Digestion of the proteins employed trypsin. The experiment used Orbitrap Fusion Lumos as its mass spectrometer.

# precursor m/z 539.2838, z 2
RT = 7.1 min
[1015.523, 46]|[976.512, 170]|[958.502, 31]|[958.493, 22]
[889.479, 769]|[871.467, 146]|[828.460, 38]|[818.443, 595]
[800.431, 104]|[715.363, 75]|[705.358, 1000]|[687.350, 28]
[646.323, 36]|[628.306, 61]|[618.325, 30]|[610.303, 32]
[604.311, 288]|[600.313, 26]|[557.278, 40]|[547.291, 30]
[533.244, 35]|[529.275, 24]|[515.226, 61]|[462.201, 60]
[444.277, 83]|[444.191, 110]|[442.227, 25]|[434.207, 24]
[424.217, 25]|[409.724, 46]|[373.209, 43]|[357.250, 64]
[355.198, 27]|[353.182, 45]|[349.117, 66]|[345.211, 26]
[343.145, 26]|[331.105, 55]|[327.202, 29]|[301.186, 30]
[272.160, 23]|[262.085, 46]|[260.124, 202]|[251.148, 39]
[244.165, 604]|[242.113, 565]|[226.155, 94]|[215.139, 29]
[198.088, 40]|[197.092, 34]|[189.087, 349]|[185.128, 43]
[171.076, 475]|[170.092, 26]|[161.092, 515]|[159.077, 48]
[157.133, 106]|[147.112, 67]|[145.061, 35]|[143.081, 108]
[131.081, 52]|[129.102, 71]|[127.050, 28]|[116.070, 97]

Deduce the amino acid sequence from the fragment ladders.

Precursor (2+) at m/z 539.2838: neutral mass 1076.553 Da.

y ions in order from the C-terminus, measured from water plus a proton (19.018):
y1 147.112: +128.094 = K
y2 244.165: +97.053 = P
y3 357.250: +113.085 = L/I
y4 444.277: +87.027 = S
y5 604.311: +160.034 = C(+57.02)
y6 705.358: +101.047 = T
y7 818.443: +113.085 = L/I
y8 889.479: +71.036 = A
y9 976.512: +87.033 = S
Last y ion to MH+: 101.05 = T

b fragments, read from the N-terminus, starting with one proton (1.007):
b2 189.087: +188.080 = a gap consistent with G + M, or S + T
b3 260.124: +71.037 = A
b4 373.209: +113.085 = L/I

Assigned peptide TSALTC(cam)SLPK, theoretical mass 1076.554 Da. Caveat: nothing in these steps tells L from I.

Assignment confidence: 99%
Annotation: [(129.102, "y1-H2O"), (131.081, "internal SA-CO"), (147.112, "y1"), (157.133, "internal AL-CO"), (159.077, "internal SA"), (161.092, "a2"), (171.076, "b2-H2O"), (185.128, "internal AL"), (189.087, "b2"), (215.139, "internal LT"), (226.155, "y2-H2O"), (242.113, "b3-H2O"), (244.165, "y2"), (260.124, "b3"), (262.085, "internal TC(cam)"), (272.160, "internal SAL"), (331.105, "internal TC(cam)S-H2O"), (345.211, "a4"), (349.117, "internal TC(cam)S"), (353.182, "y6^2+"), (355.198, "b4-H2O"), (357.250, "y3"), (373.209, "b4"), (409.724, "y7^2+"), (444.277, "y4"), (462.201, "internal LTC(cam)S"), (604.311, "y5"), (687.350, "y6-H2O"), (705.358, "y6"), (800.431, "y7-H2O"), (818.443, "y7"), (871.467, "y8-H2O"), (889.479, "y8"), (958.502, "y9-H2O"), (976.512, "y9")]